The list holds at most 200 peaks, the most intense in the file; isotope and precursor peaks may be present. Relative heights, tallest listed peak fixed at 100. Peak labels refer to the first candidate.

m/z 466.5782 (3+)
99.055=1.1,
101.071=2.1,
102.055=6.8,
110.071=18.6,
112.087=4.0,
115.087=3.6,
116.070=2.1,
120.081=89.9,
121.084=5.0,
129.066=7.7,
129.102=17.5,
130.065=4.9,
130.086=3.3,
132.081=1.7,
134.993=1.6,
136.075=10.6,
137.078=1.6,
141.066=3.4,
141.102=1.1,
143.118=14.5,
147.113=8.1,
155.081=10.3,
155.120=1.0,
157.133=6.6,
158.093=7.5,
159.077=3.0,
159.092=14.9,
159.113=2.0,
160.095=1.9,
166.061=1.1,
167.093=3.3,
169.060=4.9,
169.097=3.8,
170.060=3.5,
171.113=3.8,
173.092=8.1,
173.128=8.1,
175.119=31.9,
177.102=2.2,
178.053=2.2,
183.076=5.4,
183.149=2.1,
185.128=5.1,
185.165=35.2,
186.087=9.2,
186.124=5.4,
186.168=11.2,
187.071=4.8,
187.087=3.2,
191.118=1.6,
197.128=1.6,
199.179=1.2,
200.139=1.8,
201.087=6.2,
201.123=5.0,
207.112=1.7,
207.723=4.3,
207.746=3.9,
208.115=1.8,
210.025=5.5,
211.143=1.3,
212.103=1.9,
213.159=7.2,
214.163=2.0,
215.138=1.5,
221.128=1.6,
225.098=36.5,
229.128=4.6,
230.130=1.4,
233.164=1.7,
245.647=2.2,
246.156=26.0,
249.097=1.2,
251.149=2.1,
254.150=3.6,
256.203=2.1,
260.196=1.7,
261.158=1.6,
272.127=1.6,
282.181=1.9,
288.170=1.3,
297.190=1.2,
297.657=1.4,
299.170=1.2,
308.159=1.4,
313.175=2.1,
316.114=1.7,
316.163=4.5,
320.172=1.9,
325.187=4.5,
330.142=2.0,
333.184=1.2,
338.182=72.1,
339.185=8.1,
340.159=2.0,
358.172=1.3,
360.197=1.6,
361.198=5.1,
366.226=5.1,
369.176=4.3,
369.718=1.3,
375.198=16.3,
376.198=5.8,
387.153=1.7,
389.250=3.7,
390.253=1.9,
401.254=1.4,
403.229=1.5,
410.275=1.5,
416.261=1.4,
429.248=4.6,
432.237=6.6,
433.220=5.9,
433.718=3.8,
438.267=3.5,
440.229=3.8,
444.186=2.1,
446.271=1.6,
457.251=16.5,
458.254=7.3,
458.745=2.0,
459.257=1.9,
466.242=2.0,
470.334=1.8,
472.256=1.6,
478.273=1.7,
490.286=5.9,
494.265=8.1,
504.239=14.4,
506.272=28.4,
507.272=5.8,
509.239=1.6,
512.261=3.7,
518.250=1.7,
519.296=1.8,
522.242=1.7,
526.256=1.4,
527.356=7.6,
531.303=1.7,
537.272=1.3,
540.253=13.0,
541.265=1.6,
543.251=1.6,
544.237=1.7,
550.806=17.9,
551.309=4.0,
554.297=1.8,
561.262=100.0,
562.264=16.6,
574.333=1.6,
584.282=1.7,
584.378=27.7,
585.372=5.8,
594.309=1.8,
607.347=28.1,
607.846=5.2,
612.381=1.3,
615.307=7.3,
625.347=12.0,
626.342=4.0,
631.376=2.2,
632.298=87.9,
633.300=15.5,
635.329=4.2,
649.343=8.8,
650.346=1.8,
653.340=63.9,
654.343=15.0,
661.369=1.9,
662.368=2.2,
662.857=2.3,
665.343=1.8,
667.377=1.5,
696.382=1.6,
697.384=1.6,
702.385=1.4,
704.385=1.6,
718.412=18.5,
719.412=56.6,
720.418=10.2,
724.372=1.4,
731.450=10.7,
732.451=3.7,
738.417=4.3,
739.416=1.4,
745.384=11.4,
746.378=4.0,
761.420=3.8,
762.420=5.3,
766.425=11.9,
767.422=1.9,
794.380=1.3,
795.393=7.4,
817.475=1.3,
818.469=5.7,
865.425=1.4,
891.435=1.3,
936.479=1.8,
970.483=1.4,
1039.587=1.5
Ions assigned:
561.262 y5
120.081 immonium F
632.298 y6
338.182 b3
653.340 b6
225.098 b2
175.119 y1
506.272 b5
246.156 y2
110.071 immonium H
562.264 y5 13C
375.198 y3
633.300 y6 13C
654.343 b6 13C
504.239 y4
625.347 a6
766.425 b7
745.384 y7
339.185 b3 13C
173.092 int. EA-CO
129.066 int. AG
158.093 y1-NH3
102.055 immonium E
157.133 int. LA-CO
201.087 int. EA
376.198 y3 13C
507.272 b5 13C
183.076 int. EA-H2O
185.128 int. LA
121.084 immonium F 13C
169.060 int. GE-H2O
187.071 int. GE
229.128 y2-NH3
429.248 int. IPAF
316.163 int. PAF
635.329 b6-H2O
112.087 immonium R-NH3
169.097 int. PA
512.261 b10++
159.077 int. GE-CO
251.149 int. HI
101.071 int. AG-CO
183.149 int. IP-CO
282.181 int. IPA
767.422 b7 13C
320.172 b3-H2O
233.164 int. FL-CO
478.273 a5
387.153 int. AGEE
316.114 int. GEE
544.237 y5-NH3
543.251 y5-H2O
261.158 int. FL
272.127 y5-H2O++
230.130 y2-NH3 13C
358.172 y3-NH3
211.143 int. IP
141.102 int. PA-CO
Top candidate: SHIPAFLAGEEAR
Assignment confidence: near certain
Chemical formula: C62H96N18O19
Theoretical neutral mass: 1396.7099 Da
Error: +2.0 ppm
Intensity explained: 55%
Cleavages seen: 10 of 12
Protein match: Coproheme decarboxylase (chdC, A0A9R0NV20)
Location: 114-126
Species: Amycolatopsis mediterranei
Another precursor seems to contribute: LVSLETIR/2 at m/z 465.79, with b2 213.159, y3 389.250, y5 631.376, y6 718.412, y7 817.475

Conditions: Sample source (organism): Amycolatopsis mediterranei S699. Protease for the digest: trypsin. Mass spectrometer: Q Exactive.